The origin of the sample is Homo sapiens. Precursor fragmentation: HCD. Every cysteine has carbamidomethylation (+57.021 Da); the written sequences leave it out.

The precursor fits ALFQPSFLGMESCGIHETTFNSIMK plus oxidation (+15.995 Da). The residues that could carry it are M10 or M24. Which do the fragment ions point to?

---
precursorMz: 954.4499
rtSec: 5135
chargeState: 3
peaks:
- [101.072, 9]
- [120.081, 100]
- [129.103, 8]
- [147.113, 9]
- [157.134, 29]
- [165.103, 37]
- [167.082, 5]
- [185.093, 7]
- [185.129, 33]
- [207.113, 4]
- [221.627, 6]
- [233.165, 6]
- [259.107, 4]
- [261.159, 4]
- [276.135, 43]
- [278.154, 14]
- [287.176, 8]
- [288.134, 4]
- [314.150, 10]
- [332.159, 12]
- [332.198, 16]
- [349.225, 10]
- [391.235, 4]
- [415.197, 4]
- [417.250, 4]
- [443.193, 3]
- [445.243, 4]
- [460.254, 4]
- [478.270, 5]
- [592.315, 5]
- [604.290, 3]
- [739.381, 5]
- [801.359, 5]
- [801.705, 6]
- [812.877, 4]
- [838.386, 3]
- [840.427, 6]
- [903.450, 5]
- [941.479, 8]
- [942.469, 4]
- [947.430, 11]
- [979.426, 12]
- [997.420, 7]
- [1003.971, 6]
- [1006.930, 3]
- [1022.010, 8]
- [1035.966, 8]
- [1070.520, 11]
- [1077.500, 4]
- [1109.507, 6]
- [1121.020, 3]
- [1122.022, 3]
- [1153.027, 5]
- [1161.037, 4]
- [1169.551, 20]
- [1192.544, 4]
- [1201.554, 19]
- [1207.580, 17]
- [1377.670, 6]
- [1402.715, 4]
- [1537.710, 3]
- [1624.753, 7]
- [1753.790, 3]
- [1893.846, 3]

The site turns out to be M10: ALFQPSFLGM(+15.99)ESCGIHETTFNSIMK. ion(s): y2 at 278.154, y9 at 1070.520 and y10 at 1207.580 | fits: M10 | does not fit: M24.

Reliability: 99%
Fragment annotation: 101.07 -> imm. Q, 120.08 -> imm. F, 129.10 -> y1-H2O, 147.11 -> y1, 157.13 -> a2, 167.08 -> int PS-H2O, 185.09 -> int PS, 185.13 -> b2, 233.17 -> int LF-CO, 261.16 -> int LF, 276.14 -> int FQ, 278.15 -> y2, 314.15 -> int PSF-H2O, 332.16 -> int PSF, 332.20 -> b3, 391.24 -> y3, 445.24 -> int PSFL, 460.25 -> b4, 478.27 -> y4, 592.32 -> y5, 604.29 -> y10++, 739.38 -> y6, 812.88 -> y14++, 840.43 -> y7, 941.48 -> y8, 947.43 -> y17-CH4SO++, 979.43 -> y17++, 1003.97 -> y18-CH4SO++, 1035.97 -> y18++, 1070.52 -> y9, 1077.50 -> y19-CH4SO++, 1109.51 -> y19++, 1121.02 -> y20-CH4SO++, 1153.03 -> y20++, 1169.55 -> y21-CH4SO++, 1192.54 -> b21++, 1201.55 -> y21++, 1207.58 -> y10, 1377.67 -> y12, 1537.71 -> y13, 1624.75 -> y14, 1753.79 -> y15, 1893.85 -> y17-CH4SO